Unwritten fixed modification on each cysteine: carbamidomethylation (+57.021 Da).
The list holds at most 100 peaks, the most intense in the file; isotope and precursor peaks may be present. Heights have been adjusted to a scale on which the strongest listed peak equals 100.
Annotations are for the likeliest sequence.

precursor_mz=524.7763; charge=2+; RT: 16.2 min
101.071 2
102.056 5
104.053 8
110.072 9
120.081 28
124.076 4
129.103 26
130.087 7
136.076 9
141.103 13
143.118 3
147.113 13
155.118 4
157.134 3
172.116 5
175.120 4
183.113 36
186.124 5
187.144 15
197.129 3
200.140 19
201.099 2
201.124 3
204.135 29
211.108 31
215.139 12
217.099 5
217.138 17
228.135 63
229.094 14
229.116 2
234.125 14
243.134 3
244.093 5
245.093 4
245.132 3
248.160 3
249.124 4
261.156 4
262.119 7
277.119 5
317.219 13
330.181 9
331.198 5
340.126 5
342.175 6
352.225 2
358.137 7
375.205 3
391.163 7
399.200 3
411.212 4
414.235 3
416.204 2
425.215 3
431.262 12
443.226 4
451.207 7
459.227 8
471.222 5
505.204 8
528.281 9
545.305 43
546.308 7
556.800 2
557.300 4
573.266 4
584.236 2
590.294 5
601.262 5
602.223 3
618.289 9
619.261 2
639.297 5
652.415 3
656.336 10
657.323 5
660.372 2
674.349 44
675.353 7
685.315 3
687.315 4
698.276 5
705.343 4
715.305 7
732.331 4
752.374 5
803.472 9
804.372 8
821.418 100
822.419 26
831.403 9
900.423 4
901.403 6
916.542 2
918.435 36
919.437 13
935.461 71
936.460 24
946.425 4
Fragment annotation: [(147.113, "y1"), (204.135, "y2"), (317.219, "y3"), (431.262, "y4"), (545.305, "y5"), (674.349, "y6"), (821.418, "y7"), (411.212, "y7^2"), (935.461, "y8"), (228.135, "b2"), (375.205, "b3"), (618.289, "b5"), (732.331, "b6"), (129.103, "y1-18"), (130.087, "y1-17"), (186.124, "y2-18"), (414.235, "y4-17"), (528.281, "y5-17"), (656.336, "y6-18"), (657.323, "y6-17"), (918.435, "y8-17"), (459.227, "y8-18^2"), (211.108, "b2-17"), (601.262, "b5-17"), (715.305, "b6-17"), (200.140, "a2"), (590.294, "a5"), (201.099, "internal NN-28"), (229.094, "internal NN"), (234.125, "internal NF-28"), (244.093, "internal EN"), (249.124, "internal FE-28"), (262.119, "internal NF"), (277.119, "internal FE"), (340.126, "internal ENN-18"), (342.175, "internal NNL"), (358.137, "internal ENN"), (391.163, "internal NFE"), (399.200, "internal NNLG"), (471.222, "internal ENNL"), (505.204, "internal NFEN"), (102.056, "immonium E"), (120.081, "immonium F"), (546.308, "y5+i"), (675.353, "y6+i"), (822.419, "y7+i"), (919.437, "y8-17+i"), (936.460, "y8+i")]
Shortlist: {"INFENNLGK": "near certain, 99%"}
Molecular formula: C46H73N13O15
Calculated monoisotopic mass: 1047.5349 Da
Mass error: +3.0 ppm
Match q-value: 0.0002
From protein: Osmiophilic body protein G377 (PF3D7_1250100, Q8I4T3)
Measured neutral mass: 1047.538 Da

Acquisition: The material is from Plasmodium falciparum 3D7. Recorded for this sample: strain: 3D7; material: gametocytes; extract: acid-extracted histones, in-gel digest. The digest was prepared with trypsin. The data come from Q Exactive Plus.